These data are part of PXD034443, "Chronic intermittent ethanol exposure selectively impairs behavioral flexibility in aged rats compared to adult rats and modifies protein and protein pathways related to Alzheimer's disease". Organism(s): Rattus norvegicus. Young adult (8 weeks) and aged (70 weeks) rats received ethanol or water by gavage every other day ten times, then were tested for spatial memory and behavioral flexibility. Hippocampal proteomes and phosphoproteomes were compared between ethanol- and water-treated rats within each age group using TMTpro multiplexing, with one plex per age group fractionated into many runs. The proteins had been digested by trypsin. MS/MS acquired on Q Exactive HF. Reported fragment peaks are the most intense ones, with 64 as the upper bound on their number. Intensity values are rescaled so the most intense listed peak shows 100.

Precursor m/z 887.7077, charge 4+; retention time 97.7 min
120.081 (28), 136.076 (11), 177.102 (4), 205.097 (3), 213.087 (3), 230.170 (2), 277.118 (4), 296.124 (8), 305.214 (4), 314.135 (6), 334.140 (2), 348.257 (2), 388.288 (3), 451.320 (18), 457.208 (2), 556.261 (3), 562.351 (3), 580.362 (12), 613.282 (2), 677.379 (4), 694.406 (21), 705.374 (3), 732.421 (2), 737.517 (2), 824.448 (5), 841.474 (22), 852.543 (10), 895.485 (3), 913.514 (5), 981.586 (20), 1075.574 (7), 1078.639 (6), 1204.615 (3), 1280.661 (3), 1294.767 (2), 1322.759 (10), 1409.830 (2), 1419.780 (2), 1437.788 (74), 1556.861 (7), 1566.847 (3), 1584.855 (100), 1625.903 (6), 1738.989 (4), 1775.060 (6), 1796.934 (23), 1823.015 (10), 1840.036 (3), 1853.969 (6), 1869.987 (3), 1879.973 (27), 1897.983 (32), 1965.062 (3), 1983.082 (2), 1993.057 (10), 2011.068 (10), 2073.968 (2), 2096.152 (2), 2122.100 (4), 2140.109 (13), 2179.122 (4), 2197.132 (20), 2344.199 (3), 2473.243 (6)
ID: [TMTpro]-K[TMTpro]DEPPFDFPDTLEGFEYAFNEK[TMTpro] (0.99)
Elemental formula: C147[13C]21H242N28[15N]6O49
Intensity explained: 90%
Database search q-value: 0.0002
From protein: ARB2 cotranscriptional regulator A (Arb2a, A0A1W2Q630)
Position in protein: 49-70
Taxon: Rattus norvegicus
Order not shown by the fragments: P5-F6, P9-D10, Y17-A18
Fragment ions: 451.32 -> y(1), 580.36 -> y(2), 694.41 -> y(3), 841.47 -> y(4), 1075.57 -> y(6), 1204.62 -> y(7), 737.52 -> b(1), 852.54 -> b(2), 981.59 -> b(3), 1078.64 -> b(4), 1322.76 -> b(6), 1437.79 -> b(7), 1584.86 -> b(8), 1796.93 -> b(10), 1897.98 -> b(11), 2011.07 -> b(12), 2140.11 -> b(13), 2197.13 -> b(14), 2344.20 -> b(15), 2473.24 -> b(16), 562.35 -> y(2)-18, 677.38 -> y(3)-17, 824.45 -> y(4)-17, 895.49 -> y(5)-17, 1419.78 -> b(7)-18, 1566.85 -> b(8)-18, 1879.97 -> b(11)-18, 1993.06 -> b(12)-18, 2122.10 -> b(13)-18, 2179.12 -> b(14)-18, 1294.77 -> a(6), 1556.86 -> a(8), 1869.99 -> a(11), 1983.08 -> a(12), 177.10 -> int. GF-28, 205.10 -> int. GF, 213.09 -> int. PD, 277.12 -> int. FE, 296.12 -> int. PDT-18, 314.14 -> int. PDT, 334.14 -> int. EGF, 457.21 -> int. PPFD, 556.26 -> int. PDTLE, 613.28 -> int. PDTLEG, 120.08 -> imm. F, 136.08 -> imm. Y, 305.21 -> tag ion